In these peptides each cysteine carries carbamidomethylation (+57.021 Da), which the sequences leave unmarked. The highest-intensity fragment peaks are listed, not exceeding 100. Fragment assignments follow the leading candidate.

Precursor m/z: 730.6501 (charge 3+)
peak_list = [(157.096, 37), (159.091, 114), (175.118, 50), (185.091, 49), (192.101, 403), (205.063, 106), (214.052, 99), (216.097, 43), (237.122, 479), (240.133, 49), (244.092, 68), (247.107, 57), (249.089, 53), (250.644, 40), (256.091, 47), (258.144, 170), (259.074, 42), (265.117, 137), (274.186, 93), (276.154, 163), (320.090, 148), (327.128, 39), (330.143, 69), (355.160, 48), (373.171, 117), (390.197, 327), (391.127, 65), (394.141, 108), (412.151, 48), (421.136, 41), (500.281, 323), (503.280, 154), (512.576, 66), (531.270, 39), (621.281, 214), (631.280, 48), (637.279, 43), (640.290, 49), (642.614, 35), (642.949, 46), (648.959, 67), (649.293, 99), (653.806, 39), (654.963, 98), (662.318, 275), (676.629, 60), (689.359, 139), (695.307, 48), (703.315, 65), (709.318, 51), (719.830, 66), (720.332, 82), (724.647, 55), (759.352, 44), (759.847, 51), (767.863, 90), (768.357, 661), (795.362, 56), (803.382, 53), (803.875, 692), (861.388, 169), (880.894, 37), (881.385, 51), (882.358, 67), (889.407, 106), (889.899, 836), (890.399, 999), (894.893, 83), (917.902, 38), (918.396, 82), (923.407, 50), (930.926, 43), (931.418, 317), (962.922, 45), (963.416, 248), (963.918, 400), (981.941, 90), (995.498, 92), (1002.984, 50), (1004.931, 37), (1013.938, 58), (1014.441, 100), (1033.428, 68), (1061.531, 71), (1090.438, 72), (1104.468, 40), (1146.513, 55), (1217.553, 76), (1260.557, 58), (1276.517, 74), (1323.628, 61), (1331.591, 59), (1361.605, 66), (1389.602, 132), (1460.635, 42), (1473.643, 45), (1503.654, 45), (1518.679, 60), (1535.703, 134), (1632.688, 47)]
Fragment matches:
276.154	y2
390.197	y3
503.280	y4
689.359	y5
1061.531	y8
531.270	y8(2+)
1323.628	y10
662.318	y10(2+)
719.830	y11(2+)
1535.703	y12
768.357	y12(2+)
803.875	y13(2+)
861.388	y14(2+)
889.899	y15(2+)
963.416	y16(2+)
642.614	y16(3+)
1013.938	y17(2+)
265.117	b2
412.151	b3
258.144	y2-H2O
373.171	y3-NH3
653.806	y10-NH3(2+)
1518.679	y12-NH3
759.352	y12-H2O(2+)
759.847	y12-NH3(2+)
795.362	y13-NH3(2+)
880.894	y15-H2O(2+)
881.385	y15-NH3(2+)
931.418	y16-CH4SO(2+)
981.941	y17-CH4SO(2+)
1004.931	y17-H2O(2+)
247.107	b2-H2O
394.141	b3-H2O
237.122	a2
709.318	prec-CH4SO(3+)
724.647	prec-H2O(3+)
205.063	internal-M(ox)G
216.097	internal-NE-CO
244.092	internal-NE
249.089	internal-TM(ox)
320.090	internal-M(ox)GD
391.127	internal-M(ox)GDA
421.136	internal-TM(ox)GD
631.280	internal-PDFDR
159.091	imm(W)
642.949	y16(3+)+i
720.332	y11(2+)+i
890.399	y15(2+)+i
963.918	y16(2+)+i
1014.441	y17(2+)+i
Peptide candidates:
  YTM(ox)GDAPDFDRSQ(deam)WLNEK - 0.98
PTMs: oxidation on M3 and deamidation on Q13
Theoretical neutral mass: 2188.9371 Da
Precursor mass error: -4.0 ppm
Explained intensity: 69%
Bond coverage: 13 of 17
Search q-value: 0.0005
Precursor neutral mass: 2188.928 Da

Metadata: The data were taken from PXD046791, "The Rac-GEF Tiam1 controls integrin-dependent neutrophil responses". Derived from Mus musculus. The sample: material: neutrophils; treatment: fMLP; bait GST-Rac1-G15A; extract: GST-Rac1-G15A pull-down, high-pH reversed-phase fractions. Enzyme used for proteolysis: trypsin. MS/MS on Orbitrap Fusion Lumos, fragmentation by HCD.